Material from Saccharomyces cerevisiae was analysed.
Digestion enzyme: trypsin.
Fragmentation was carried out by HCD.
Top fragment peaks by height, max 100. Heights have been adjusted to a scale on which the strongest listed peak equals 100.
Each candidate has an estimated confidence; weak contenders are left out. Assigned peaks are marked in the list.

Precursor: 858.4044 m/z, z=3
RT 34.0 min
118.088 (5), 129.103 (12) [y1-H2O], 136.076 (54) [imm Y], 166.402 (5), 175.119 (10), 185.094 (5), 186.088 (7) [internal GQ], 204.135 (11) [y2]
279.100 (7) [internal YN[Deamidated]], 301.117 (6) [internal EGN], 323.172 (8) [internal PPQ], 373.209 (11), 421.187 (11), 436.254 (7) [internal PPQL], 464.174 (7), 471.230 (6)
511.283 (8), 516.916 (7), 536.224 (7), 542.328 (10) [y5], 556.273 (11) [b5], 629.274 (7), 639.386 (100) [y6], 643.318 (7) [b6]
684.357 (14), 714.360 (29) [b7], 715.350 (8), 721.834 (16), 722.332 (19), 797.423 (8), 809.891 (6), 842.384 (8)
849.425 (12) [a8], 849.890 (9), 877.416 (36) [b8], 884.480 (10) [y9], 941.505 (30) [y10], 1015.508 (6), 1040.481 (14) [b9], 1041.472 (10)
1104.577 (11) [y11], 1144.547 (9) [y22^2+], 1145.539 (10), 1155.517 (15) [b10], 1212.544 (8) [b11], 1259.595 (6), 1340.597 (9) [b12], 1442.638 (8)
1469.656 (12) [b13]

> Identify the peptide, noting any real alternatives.
1. REGNVSAYYN[Deamidated]GQEYGSSAPPQLGK (98%)

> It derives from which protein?
Mitochondrial outer membrane protein OM45 (OM45, P16547), residues 32 to 55.

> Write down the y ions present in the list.
y2, y5, y6, y9, y10, y11 and y22.